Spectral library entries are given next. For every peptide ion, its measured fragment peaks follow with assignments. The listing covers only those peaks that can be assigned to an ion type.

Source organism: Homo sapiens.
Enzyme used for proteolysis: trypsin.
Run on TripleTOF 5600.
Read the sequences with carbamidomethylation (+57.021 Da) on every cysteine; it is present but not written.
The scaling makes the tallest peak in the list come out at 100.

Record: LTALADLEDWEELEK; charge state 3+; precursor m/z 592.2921
'86.094': 70 = immonium L/I, '159.092': 35 = immonium W, '185.128': 39 = internal AL, '197.128': 34 = b2-H2O, '215.139': 28 = b2, '258.141': 35 = y2-H2O, '276.150': 34 = y2, '286.173': 36 = b3, '389.238': 39 = y3, '473.184': 30 = internal DLED
'518.289': 43 = y4, '585.319': 85 = b6, '647.326': 88 = y5, '698.411': 31 = b7, '833.410': 35 = y6, '942.467': 60 = b9, '948.424': 100 = y7
Certainty: 99%